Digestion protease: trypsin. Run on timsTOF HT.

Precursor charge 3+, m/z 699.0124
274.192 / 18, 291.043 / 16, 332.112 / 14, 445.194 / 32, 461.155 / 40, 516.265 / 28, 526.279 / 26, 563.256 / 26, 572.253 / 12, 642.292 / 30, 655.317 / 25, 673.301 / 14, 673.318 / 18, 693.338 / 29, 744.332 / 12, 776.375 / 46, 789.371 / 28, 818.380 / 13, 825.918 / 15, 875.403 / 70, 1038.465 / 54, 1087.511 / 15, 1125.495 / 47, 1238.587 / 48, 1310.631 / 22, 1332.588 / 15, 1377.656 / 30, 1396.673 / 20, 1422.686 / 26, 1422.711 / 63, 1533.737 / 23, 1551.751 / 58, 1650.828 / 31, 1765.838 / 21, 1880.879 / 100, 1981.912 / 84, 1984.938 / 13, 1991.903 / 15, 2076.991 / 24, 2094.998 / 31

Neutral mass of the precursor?
Neutral mass: 2094.015 Da; formula: (m/z − 1.00728) × 3.

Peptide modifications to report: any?
None to report.

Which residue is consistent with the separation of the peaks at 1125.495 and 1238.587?
The peaks are 113.092 apart, matching leucine or isoleucine (L/I) with residue mass 113.084.

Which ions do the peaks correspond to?
y2 +VR: 274.192
y4 +HD: 526.279
y6 +EY: 818.380
y7 +G: 875.403
y8 +Y: 1038.465
y9 +S: 1125.495
y9++: 563.256
y10 +L: 1238.587
y11++ +A: 655.317
y12 +L: 1422.711
y13 +E: 1551.751
y13++: 776.375
y14 +V: 1650.828
y14++: 825.918
y15 +D: 1765.838
y16 +D: 1880.879
y17 +T: 1981.912
b4: 445.194
b6 +VE: 673.301
y13-H2O: 1533.737
parent-NH3+++: 693.338
parent: 2094.998
int TDD: 332.112

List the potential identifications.
LTDDVELALSYGEYHDVR 90%

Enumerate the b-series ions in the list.
b4 and b6.

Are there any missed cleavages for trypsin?
Missed sites: 0.

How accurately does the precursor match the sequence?
Calculated m/z 699.0041 implies an error of +11.8 ppm.

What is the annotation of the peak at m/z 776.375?
m/z 776.375: y13++, the last 13 residues (ELALSYGEYHDVR), charge 2+.